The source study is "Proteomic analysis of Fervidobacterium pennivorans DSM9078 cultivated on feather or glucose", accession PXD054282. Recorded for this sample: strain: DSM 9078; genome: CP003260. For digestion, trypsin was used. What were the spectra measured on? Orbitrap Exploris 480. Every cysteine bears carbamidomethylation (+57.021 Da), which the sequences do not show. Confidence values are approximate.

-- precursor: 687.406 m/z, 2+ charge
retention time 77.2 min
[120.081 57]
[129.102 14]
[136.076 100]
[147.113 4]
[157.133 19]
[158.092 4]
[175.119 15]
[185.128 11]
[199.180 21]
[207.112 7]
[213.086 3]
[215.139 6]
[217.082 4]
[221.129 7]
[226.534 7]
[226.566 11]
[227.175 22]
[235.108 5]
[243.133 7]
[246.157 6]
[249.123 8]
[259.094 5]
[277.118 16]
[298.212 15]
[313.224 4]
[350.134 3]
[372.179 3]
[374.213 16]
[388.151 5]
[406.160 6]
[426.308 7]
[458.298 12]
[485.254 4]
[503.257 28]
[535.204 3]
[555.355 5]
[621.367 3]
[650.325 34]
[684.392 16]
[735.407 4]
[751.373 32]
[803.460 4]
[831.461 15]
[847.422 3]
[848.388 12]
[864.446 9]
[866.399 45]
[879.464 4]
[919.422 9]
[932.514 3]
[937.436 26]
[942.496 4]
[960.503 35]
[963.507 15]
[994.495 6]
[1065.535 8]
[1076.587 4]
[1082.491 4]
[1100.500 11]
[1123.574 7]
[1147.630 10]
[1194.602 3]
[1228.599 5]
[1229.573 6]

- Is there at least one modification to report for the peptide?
  None.

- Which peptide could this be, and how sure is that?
  LLAIVENYPTLK
Conf.: almost certain, 99%
Other possibilities: nothing close

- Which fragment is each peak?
  147.113 is y1, 458.298 is y4, 621.367 is y5, 735.407 is y6, 864.446 is y7, 963.507 is y8, 1076.587 is y9, 1147.630 is y10, 227.175 is b2, 298.212 is b3, 129.102 is y1-H2O, 847.422 is y7-NH3, 199.180 is a2, 136.076 is Y immonium

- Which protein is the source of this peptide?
  LemA family protein (Ferpe_1970, H9UES5), residues 107 to 118.

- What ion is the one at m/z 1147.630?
  Assignment for m/z 1147.630: y10, i.e. the last 10 residues (AIVENYPTLK), charge 1+.

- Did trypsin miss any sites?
  There are none.